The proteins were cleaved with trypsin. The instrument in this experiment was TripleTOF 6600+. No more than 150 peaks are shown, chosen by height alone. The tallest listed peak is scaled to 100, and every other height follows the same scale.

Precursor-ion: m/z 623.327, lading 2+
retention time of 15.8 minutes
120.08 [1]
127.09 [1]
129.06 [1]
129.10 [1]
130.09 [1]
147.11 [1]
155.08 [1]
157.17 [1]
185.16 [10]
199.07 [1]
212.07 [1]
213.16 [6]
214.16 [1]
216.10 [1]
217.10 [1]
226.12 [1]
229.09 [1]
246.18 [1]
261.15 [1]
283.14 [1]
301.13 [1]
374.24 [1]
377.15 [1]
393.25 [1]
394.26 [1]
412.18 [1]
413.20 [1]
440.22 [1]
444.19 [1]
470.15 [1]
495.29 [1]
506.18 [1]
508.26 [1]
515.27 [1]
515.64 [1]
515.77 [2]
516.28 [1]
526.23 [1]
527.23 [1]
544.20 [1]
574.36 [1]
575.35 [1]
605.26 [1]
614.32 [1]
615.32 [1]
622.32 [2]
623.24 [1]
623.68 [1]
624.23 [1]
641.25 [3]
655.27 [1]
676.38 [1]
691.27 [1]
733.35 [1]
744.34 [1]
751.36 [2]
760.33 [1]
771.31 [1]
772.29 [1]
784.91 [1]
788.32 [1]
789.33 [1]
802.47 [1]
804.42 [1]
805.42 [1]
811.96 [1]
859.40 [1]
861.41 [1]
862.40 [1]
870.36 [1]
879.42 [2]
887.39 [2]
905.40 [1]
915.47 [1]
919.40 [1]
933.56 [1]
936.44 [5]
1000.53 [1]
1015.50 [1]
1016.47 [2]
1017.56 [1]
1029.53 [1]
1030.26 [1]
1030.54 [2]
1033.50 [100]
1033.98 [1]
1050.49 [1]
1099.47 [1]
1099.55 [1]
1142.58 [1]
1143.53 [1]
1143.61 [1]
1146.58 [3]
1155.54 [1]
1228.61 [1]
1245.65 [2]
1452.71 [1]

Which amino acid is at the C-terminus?
Residue: lysine (K).

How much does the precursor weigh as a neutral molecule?
1244.639 Da, from (m/z − 1.00728) × 2.

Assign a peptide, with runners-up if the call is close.
VLPGQENDFVK
Posterior probability: 99%
Not ruled out: none close

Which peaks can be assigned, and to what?
147.11	y1+
246.18	y2+
393.25	y3+
751.36	y6+
879.42	y7+
440.22	y7++
936.44	y8+
1033.50	y9+
1146.58	y10+
213.16	b2+
495.29	b5+
1099.55	b10+
129.10	y1-H2O+
130.09	y1-NH3+
733.35	y6-H2O+
861.41	y7-H2O+
862.40	y7-NH3+
1015.50	y9-H2O+
1016.47	y9-NH3+
185.16	a2+
614.32	precursor-H2O++
1245.65	precursor+
127.09	int. PG-CO
155.08	int. PG
283.14	int. PGQ
377.15	int. NDF
412.18	int. PGQE
526.23	int. PGQEN
641.25	int. PGQEND
120.08	imm. F
214.16	b2+ isotope
527.23	int. PGQEN isotope

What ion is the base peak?
m/z 1033.50 represents y9+, namely the last 9 residues (PGQENDFVK), charge 1+.